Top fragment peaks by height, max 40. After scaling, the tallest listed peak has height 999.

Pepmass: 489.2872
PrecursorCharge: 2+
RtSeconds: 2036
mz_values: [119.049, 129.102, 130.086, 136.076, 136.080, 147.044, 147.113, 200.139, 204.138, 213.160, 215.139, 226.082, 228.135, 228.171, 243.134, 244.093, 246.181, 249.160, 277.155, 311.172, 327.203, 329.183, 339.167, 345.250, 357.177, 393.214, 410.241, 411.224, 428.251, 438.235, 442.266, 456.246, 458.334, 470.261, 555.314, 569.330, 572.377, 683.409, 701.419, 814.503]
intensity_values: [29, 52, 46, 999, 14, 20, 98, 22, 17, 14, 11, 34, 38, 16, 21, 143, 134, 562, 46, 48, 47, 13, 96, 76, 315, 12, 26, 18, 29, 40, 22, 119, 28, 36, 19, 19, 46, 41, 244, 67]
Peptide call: YIENLVVK 99%
Formula: C46H76N10O13
Monoisotopic mass: 976.5593 Da
Matched intensity: 91%
Bond coverage: 7 of 7
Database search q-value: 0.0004
Organism: Beta vulgaris
Residues the ladder does not order: none
Peaks accounted for:
136.076 → Imm-Y
249.160 → a2+
357.177 → int IEN
701.419 → y6+
244.093 → int EN
246.181 → y2+
456.246 → int ENLV
147.113 → y1+
339.167 → int IEN-H2O
345.250 → y3+
814.503 → y7+
129.102 → y1-H2O+
327.203 → int NLV
277.155 → b2+
130.086 → y1-NH3+
572.377 → y5+
683.409 → y6-H2O+
228.135 → int NL
470.261 → int IENL
226.082 → int EN-H2O
458.334 → y4+
200.139 → int NL-CO
243.134 → int IE
228.171 → y2-H2O+
213.160 → int LV
215.139 → int IE-CO

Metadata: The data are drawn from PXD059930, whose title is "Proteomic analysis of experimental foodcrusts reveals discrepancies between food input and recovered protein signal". Digestion protease: trypsin. Instrument and fragmentation method: Orbitrap Fusion, HCD.